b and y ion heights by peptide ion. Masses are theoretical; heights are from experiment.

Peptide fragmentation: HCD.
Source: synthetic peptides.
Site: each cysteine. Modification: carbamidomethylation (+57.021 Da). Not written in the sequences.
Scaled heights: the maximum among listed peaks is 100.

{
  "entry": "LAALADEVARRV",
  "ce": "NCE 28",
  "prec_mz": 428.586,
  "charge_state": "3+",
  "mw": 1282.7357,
  "mass": [550.315,585.833,185.128,514.796,458.254,365.222,256.166,300.701,422.735],
  "rel": [100,58,25,20,18,10,6,2,2],
  "annotation": ["y10 2+","y11 2+","b2","y9 2+","y8 2+","y6 2+","b3","y5 2+","y7 2+"]
}

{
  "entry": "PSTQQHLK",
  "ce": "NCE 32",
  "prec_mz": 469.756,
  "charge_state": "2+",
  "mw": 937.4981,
  "mass": [841.453,147.113,754.421,185.092,397.256,679.316,260.197,525.314,340.162,542.257,653.373,421.230,414.198,792.400,377.714],
  "rel": [100,46,45,27,26,24,18,17,15,12,12,9,8,5,3],
  "annotation": ["y7","y1","y6","b2","y3","b6","y2","y4","b6 2+","b5","y5","y7 2+","b4","b7","y6 2+"]
}

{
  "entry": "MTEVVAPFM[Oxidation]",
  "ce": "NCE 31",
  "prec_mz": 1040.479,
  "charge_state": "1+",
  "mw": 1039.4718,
  "mass": [410.174,481.212,313.122,166.053,461.206,362.138,560.275,233.095,631.312],
  "rel": [100,38,27,15,14,13,4,3,2],
  "annotation": ["y3","y4","y2","y1","b4","b3","b5","b2","b6"]
}

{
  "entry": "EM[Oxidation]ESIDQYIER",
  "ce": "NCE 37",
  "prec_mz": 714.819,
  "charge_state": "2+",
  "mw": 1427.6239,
  "mass": [823.394,708.367,175.119,1023.511,1152.553,936.479,580.309,304.162,417.246,277.085,406.128],
  "rel": [100,87,53,52,42,37,33,28,26,24,3],
  "annotation": ["y6","y5","y1","y8","y9","y7","y4","y2","y3","b2","b3"]
}

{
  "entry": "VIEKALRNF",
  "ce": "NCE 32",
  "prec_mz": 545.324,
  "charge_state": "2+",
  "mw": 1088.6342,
  "mass": [877.489,620.352,748.446,213.160,495.790,439.248,549.314,374.727,166.086,990.573,436.230,405.763,462.785,541.334,342.202],
  "rel": [100,60,43,31,24,17,16,13,11,9,8,4,4,4,3],
  "annotation": ["y7","y5","y6","b2","y8 2+","y7 2+","y4","y6 2+","y1","y8","y3","b7 2+","b8 2+","b5","b3"]
}

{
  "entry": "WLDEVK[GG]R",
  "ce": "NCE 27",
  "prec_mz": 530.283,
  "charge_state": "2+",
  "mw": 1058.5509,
  "mass": [760.395,873.479,300.171,645.368,516.325,417.257,175.119,415.198,437.243,544.240],
  "rel": [100,26,17,12,8,6,5,3,1,1],
  "annotation": ["y5","y6","b2","y4","y3","y2","y1","b3","y6 2+","b4"]
}

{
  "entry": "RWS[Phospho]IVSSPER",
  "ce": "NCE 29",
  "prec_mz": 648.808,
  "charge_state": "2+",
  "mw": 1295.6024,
  "mass": [787.431,175.119,575.278,674.347,343.188,722.339,488.246,401.214,954.429,1122.498,896.403],
  "rel": [100,90,71,66,62,40,34,32,31,18,12],
  "annotation": ["y7","y1","y5","y6","b2","b5","y4","y3","y8","b9","b7"]
}

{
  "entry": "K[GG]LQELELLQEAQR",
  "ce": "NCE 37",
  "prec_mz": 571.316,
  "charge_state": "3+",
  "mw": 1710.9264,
  "mass": [631.316,503.257,744.400,374.215,855.457,613.330,175.119,726.414,857.484,968.541,484.288,356.229,303.178,986.527,316.162,1081.625,363.711,372.704,428.232,550.309],
  "rel": [100,54,46,36,35,34,25,19,19,17,14,10,8,6,2,2,1,1,1,1],
  "annotation": ["y5","y4","y6","y3","b6","b4","y1","b5","y7","b7","b3","b2","y2","y8","y5 2+","b8","b5 2+","y6 2+","b6 2+","y9 2+"]
}

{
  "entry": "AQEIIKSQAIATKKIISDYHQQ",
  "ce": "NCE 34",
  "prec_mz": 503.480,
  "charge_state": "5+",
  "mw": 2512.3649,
  "mass": [200.103,147.076,575.257,777.316,329.146,412.194,890.400,716.383,275.135,442.230,770.441,1003.484,566.293,630.341,690.284,680.865,772.925,808.444,915.989,1131.579,454.245,555.314,385.724],
  "rel": [100,68,32,32,30,24,24,23,21,18,18,17,15,13,13,10,8,7,7,7,6,4,3],
  "annotation": ["b2","y1","y4","y6","b3","y3","y7","y12 2+","y2","b4","b7","y8","y9 2+","y10 2+","y5","y11 2+","y13 2+","y14 2+","y16 2+","y9","y11 3+","b5","b7 2+"]
}